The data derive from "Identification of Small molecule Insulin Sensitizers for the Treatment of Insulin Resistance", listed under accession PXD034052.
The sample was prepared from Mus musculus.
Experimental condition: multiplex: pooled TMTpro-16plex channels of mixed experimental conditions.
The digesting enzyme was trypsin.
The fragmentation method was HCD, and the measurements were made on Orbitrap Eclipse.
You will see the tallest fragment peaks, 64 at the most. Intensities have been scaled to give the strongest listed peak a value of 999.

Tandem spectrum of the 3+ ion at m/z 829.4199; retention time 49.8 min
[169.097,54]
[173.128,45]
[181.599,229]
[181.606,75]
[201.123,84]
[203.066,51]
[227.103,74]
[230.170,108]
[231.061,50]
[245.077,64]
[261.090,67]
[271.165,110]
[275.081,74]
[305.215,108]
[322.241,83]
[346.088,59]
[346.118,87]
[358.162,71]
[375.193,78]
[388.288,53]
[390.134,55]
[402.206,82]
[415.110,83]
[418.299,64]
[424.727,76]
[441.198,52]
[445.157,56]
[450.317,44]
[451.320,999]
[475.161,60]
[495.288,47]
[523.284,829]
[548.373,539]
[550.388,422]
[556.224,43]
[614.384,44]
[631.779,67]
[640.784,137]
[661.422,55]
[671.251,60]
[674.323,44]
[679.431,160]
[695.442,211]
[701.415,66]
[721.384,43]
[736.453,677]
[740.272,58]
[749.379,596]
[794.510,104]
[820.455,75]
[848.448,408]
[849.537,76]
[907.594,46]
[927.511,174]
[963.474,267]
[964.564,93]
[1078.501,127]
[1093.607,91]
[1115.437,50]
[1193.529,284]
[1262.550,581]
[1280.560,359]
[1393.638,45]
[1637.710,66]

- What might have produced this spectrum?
  (tmtpro)-W(diox)PEVDDDSIEDLGEVK(tmtpro) - 0.90

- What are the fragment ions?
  {"173.128": "internal SI-CO", "201.123": "internal SI", "203.066": "internal DS", "227.103": "internal PE", "231.061": "internal DD", "245.077": "internal ED", "305.215": "tag ion", "346.088": "internal DDD", "358.162": "internal IED", "441.198": "internal PEVD", "445.157": "internal VDDD", "451.320": "y1", "495.288": "a1", "523.284": "b1", "550.388": "y2", "556.224": "internal PEVDD", "661.422": "y3-H2O", "671.251": "internal PEVDDD", "679.431": "y3", "721.384": "a3", "736.453": "y4", "749.379": "b3", "820.455": "a4", "848.448": "b4", "849.537": "y5", "963.474": "b5", "964.564": "y6", "1078.501": "b6", "1093.607": "y7", "1193.529": "b7", "1262.550": "b8-H2O", "1280.560": "b8", "1393.638": "b9", "1637.710": "b11"}

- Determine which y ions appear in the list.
  y1, y2, y3, y4, y5, y6 and y7.

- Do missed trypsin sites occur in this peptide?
  None were missed.

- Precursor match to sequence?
  By calculation the m/z is 829.4192, which means an error of +0.9 ppm.

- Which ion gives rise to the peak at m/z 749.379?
  That peak, m/z 749.379, is b3: the first 3 residues (WPE), charge 1+.